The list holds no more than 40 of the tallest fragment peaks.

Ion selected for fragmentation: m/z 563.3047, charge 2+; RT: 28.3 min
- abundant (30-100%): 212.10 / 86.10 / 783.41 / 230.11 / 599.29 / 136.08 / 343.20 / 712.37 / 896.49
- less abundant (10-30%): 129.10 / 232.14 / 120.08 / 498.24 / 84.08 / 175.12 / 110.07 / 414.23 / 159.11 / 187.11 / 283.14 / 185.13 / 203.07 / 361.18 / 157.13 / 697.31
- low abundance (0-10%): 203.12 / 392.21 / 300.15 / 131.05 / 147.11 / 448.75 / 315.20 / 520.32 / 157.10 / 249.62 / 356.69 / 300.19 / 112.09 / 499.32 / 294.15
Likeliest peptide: [Carbamyl]-SVLALTHEGR (prob. 99%)
Mods: carbamylation on the N-terminus; Formula: C47H80N16O16; Explained intensity: 73%; Bonds covered: 9 of 9; Measured neutral mass: 1124.595 Da; Residues whose order the peaks leave open: none
Fragment ions:
- 86.10: immonium L/I
- 110.07: immonium H
- 112.09: immonium R-NH3
- 131.05: b1+
- 157.13: int(LA-CO)
- 175.12: y1+
- 185.13: int(LA)
- 212.10: b2-H2O+
- 230.11: b2+
- 232.14: y2+
- 300.15: y5++
- 315.20: a3+
- 343.20: b3+
- 356.69: y6++
- 361.18: y3+
- 392.21: y7++
- 414.23: b4+
- 448.75: y8++
- 498.24: y4+
- 599.29: y5+
- 712.37: y6+
- 783.41: y7+
- 896.49: y8+

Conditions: The analysed material came from Homo sapiens. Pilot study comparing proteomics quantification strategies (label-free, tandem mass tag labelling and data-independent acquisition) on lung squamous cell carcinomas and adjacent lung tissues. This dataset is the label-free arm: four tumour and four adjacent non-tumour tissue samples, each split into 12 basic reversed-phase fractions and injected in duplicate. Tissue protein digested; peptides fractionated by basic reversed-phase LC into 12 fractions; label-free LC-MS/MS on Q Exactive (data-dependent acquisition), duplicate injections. Experimental condition: material: lung tissue; clinical group: lung squamous cell carcinoma tumor; method: label-free LC-MS/MS, Q Exactive, basic reversed-phase fractionation; fraction: bRPLC fraction 12. For digestion, trypsin was used. Dissociation method: HCD.